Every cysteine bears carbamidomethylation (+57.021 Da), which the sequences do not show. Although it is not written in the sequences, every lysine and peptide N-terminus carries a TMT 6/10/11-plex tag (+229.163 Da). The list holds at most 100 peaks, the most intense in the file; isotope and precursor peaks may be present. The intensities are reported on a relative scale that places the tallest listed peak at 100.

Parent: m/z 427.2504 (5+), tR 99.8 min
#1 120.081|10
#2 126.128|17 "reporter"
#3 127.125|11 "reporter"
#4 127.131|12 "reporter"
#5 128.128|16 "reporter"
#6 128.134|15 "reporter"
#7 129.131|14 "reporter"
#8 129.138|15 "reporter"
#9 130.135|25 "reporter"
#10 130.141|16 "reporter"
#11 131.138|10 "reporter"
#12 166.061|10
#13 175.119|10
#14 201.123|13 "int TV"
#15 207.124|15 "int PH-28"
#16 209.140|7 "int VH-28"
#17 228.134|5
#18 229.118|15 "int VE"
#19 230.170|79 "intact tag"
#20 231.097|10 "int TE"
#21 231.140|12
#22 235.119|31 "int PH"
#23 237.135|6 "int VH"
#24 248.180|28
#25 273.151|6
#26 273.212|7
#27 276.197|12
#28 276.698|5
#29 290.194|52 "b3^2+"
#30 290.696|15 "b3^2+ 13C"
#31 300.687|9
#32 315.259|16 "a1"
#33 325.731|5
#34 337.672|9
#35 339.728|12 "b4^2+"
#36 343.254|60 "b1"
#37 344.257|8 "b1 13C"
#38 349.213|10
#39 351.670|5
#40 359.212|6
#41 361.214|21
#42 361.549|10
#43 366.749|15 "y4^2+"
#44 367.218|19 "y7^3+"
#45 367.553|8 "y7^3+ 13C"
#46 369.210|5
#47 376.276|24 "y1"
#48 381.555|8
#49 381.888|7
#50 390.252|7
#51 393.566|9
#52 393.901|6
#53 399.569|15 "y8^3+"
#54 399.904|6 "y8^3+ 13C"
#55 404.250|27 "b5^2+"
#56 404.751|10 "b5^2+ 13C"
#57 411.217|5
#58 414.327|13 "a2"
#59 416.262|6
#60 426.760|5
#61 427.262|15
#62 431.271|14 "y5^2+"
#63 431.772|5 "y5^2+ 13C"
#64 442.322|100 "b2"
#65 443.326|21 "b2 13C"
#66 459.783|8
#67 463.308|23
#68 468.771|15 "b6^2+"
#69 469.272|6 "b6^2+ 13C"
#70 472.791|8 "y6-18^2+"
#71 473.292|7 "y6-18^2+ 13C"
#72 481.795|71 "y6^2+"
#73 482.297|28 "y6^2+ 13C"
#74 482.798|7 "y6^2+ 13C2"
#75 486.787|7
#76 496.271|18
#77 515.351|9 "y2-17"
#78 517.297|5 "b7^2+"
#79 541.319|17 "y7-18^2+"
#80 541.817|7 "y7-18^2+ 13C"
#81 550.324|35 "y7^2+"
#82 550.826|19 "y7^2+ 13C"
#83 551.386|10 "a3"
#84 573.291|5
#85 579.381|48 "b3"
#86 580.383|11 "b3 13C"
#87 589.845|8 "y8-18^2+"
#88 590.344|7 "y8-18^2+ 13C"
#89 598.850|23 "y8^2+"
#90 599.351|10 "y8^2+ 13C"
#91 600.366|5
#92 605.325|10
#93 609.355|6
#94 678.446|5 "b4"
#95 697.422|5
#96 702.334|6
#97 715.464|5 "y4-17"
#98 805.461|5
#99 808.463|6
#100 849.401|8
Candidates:
#1 LVHVEEPHTETVRK (confident)
Theoretical neutral mass: 2131.2155 Da
Mass error: +0.0 ppm
Explained intensity: 76%
Protein: Alpha-2-macroglobulin (A2M, P01023)
Order not fixed by the main ion series: T11-R13

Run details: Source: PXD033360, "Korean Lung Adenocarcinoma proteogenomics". The sample derives from Homo sapiens. The sample: material: lung tissue; clinical group: never-smoker lung adenocarcinoma without EGFR or ALK alteration; extract: tryptic peptides, high-pH reversed-phase fraction, global proteome; fraction: 18. Cleavage enzyme: trypsin. Acquisition: HCD on Q Exactive.